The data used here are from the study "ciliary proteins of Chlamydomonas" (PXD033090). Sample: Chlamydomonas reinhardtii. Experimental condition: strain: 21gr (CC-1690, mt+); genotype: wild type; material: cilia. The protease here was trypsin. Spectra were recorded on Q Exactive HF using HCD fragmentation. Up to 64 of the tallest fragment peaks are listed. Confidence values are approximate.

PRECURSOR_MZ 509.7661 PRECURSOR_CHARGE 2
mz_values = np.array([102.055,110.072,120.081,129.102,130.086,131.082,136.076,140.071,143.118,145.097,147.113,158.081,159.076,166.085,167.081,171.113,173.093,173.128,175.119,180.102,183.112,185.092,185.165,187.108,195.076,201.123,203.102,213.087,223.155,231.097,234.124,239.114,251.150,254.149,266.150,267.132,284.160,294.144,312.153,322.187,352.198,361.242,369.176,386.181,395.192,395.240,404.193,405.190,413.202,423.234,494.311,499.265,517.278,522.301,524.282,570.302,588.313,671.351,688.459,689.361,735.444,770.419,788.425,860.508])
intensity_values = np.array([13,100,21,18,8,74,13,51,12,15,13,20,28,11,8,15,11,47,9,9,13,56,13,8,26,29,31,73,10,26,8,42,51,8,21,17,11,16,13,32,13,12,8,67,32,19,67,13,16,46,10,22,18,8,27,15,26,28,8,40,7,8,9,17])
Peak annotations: 166.085 y1 | 267.132 y2 | 404.193 y3 | 517.278 y4 | 588.313 y5 | 689.361 y6 | 788.425 y7 | 231.097 b2 | 386.181 y3-18 | 499.265 y4-18 | 570.302 y5-18 | 671.351 y6-18 | 770.419 y7-18 | 213.087 b2-18 | 312.153 b3-18 | 413.202 b4-18 | 102.055 a1 | 203.102 a2 | 145.097 int TA-28 | 173.093 int TA | 173.128 int TV-28 | 183.112 int TV-18 | 201.123 int TV | 223.155 int LH-28 | 239.114 int HT | 251.150 int LH | 322.187 int ALH | 352.198 int LHT | 423.234 int TALH | 110.072 H immonium | 120.081 F immonium
Hits:
1. ETVTALHTF (prob. 99%)
PTMs: none
Elemental formula: C46H71N11O15
Monoisotopic mass: 1017.5131 Da
Precursor mass error: +4.4 ppm
Intensity explained: 60%
Cleavages seen: 7 of 8
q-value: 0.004